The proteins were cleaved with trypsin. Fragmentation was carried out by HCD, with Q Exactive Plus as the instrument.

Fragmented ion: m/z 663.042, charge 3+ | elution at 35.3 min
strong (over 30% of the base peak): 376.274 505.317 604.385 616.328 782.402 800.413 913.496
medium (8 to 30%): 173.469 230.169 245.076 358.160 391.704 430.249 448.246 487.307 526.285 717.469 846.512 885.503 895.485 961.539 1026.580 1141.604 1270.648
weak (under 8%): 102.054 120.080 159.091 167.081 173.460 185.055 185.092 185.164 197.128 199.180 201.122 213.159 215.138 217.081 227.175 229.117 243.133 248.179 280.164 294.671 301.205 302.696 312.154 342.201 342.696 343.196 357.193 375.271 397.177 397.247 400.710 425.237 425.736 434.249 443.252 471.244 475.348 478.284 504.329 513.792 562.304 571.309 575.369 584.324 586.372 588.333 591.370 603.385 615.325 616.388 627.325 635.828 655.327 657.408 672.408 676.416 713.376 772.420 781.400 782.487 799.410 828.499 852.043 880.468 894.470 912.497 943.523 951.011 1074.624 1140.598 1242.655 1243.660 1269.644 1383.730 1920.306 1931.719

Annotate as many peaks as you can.
376.27 y1, 505.32 y2, 604.39 y3, 302.70 y3^2+, 717.47 y4, 846.51 y5, 961.54 y6, 1074.62 y7, 301.21 b1, 430.25 b2, 616.33 b3, 713.38 b4, 800.41 b5, 913.50 b6, 1026.58 b7, 1141.60 b8, 1270.65 b9, 1383.73 b10, 487.31 y2-H2O, 586.37 y3-H2O, 828.50 y5-H2O, 943.52 y6-H2O, 782.40 b5-H2O, 895.49 b6-H2O, 588.33 a3, 772.42 a5, 885.50 a6, 1242.66 a9, 167.08 internal PS-H2O, 185.09 internal PS, 185.16 internal LV-CO, 199.18 internal LL-CO, 201.12 internal SL, 213.16 internal LV, 215.14 internal EL-CO, 217.08 internal DE-CO, 227.18 internal LL, 229.12 internal LD, 243.13 internal EL, 245.08 internal DE, 342.20 internal LLD, 358.16 internal LDE, 471.24 internal LLDE, 526.29 internal PSLLD, 655.33 internal PSLLDE, 102.05 imm. E, 159.09 imm. W, 230.17 intact tag, 1243.66 a9 isotope

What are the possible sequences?
[TMT6plex]-AEWPSLLDELVEK[TMT6plex] (0.99)

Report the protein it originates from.
ATP-dependent 6-phosphofructokinase (CTHT_0014530, G0S1R4, Chaetomium thermophilum), residues 270 to 282.